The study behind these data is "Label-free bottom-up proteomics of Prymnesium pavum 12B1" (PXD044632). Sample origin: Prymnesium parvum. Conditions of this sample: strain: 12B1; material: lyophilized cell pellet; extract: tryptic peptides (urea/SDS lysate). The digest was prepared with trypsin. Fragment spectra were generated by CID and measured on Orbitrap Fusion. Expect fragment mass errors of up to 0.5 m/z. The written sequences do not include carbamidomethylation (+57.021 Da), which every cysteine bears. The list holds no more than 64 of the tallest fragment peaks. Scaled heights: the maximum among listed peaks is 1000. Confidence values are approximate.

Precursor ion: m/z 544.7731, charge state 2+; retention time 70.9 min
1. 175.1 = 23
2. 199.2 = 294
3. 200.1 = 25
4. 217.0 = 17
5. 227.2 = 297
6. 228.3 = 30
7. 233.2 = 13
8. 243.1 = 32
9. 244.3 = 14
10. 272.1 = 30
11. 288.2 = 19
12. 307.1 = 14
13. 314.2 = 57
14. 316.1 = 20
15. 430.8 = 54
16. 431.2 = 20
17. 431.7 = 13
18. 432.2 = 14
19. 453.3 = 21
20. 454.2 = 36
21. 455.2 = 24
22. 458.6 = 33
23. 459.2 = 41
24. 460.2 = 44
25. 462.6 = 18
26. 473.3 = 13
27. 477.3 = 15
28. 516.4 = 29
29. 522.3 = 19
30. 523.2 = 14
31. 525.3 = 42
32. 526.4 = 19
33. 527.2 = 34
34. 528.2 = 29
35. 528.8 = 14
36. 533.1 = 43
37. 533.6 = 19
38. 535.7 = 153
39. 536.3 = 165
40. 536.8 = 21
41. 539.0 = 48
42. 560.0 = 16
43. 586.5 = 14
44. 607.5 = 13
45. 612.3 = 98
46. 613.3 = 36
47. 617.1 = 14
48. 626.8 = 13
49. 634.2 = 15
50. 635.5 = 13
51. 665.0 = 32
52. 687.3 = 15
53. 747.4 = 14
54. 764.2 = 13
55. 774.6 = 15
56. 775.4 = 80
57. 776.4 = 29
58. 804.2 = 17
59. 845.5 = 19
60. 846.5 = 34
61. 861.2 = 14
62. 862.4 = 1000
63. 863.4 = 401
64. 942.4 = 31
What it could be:
* LISYSAFCK, 0.99
Error: -5.1 ppm
Explained intensity: 69%
Bonds covered: 6 of 8
Taxon: Prymnesium parvum
Order not shown by the fragments: F7-C8
Fragment annotation: 199.2 a2; 227.2 b2; 314.2 b3; 454.2 y3; 459.2 b4-H2O; 460.2 b4-NH3; 525.3 y4; 526.4 y4 M+1; 535.7 precursor-H2O^2+; 612.3 y5; 613.3 y5 M+1; 775.4 y6; 776.4 y6 M+1; 862.4 y7; 863.4 y7 M+1; 942.4 b8